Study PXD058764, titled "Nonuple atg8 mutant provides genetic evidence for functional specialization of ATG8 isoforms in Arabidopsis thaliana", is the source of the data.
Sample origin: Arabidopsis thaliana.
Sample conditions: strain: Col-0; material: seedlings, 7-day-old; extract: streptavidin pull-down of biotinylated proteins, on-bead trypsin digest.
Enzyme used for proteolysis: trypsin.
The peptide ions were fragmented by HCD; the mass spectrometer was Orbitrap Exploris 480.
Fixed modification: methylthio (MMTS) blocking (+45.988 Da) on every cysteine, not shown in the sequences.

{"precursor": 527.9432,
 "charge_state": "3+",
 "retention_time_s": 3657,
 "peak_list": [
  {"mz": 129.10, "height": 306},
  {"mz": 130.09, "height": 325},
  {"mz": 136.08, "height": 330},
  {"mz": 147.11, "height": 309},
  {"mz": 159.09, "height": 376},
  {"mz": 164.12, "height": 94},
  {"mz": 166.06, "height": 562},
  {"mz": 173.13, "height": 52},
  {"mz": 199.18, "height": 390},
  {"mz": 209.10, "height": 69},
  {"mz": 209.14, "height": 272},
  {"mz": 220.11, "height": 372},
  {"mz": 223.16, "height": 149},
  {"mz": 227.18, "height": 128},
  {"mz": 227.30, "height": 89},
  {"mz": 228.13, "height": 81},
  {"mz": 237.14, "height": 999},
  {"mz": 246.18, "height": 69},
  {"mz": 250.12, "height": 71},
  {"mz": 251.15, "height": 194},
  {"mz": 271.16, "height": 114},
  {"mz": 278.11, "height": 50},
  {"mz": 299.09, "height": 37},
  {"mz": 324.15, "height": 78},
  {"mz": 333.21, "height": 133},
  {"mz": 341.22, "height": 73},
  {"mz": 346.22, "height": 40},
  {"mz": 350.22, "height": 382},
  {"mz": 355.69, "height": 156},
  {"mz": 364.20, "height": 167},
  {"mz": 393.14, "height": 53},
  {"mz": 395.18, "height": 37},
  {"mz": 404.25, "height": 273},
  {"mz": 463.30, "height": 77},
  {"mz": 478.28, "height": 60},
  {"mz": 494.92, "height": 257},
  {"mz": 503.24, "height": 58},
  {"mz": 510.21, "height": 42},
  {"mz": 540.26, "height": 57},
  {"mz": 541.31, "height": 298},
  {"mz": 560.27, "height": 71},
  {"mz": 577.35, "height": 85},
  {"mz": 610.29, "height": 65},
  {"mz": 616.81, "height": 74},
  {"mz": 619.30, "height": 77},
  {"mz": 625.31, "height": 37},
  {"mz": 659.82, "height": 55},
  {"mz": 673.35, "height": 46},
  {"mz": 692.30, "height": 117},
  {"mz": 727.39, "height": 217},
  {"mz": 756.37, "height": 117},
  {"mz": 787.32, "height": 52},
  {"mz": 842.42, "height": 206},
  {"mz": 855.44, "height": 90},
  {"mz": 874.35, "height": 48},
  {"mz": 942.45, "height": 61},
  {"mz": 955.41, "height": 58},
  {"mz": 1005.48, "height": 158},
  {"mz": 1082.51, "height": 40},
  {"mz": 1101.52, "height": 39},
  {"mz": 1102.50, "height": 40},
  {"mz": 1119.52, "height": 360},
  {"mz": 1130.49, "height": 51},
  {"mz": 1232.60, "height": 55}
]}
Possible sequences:
#1 VHLINYDWHASVK (confidence 0.99)
Chemical formula: C74H108N20O19; Share of listed intensity explained: 80%; Backbone bonds with an ion: 12 of 12; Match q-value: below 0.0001
Ion assignments: 129.10 y1-H2O+; 130.09 y1-NH3+; 136.08 immonium Y; 147.11 y1+; 159.09 immonium W; 199.18 int. LI-CO; 209.10 int. HA; 209.14 a2+; 223.16 int. HL-CO; 227.18 int. LI; 228.13 int. IN; 237.14 b2+; 246.18 y2+; 250.12 int. NY-CO; 251.15 int. HL; 271.16 y5++; 278.11 int. NY; 324.15 int. WH; 333.21 y3+; 341.22 int. LIN; 350.22 b3+; 355.69 y6-NH3++; 364.20 y6++; 393.14 int. NYD; 395.18 int. WHA; 404.25 y4+; 463.30 b4+; 478.28 int. HLIN; 494.92 y12+++; 503.24 y8++; 510.21 int. DWHA; 541.31 y5+; 560.27 y9++; 577.35 b5+; 616.81 y10++; 625.31 b10++; 659.82 b11-H2O++; 673.35 y11++; 727.39 y6+; 842.42 y7+; 855.44 b7+; 1005.48 y8+; 1101.52 y9-H2O+; 1102.50 y9-NH3+; 1119.52 y9+; 1232.60 y10+